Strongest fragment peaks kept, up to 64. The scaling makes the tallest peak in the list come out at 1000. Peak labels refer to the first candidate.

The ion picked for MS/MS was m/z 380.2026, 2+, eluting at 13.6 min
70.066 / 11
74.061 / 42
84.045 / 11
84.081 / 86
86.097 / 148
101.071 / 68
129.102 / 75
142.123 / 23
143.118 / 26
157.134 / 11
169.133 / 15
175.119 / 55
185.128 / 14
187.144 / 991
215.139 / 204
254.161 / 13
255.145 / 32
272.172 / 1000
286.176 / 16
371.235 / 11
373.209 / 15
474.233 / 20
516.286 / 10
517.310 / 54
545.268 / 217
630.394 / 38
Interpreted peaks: 175.119: y1 +R | 272.172: y2 +P | 474.233: y4 +SD | 286.176: b3 +VVS | 373.209: b4 +S | 254.161: y2-H2O | 255.145: y2-NH3 | 70.066: Imm-P
Suggested sequence: VVSSDPR
Posterior probability: 95%
Bond coverage: 4 of 6
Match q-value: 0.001

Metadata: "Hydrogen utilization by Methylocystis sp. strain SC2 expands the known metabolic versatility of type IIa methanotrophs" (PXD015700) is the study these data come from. Organism of origin: Methylocystis hydrogenophila. The sample: strain: SC2; material: cells. The proteins underwent trypsin digestion. The mass spectrometer used for acquisition was Q Exactive.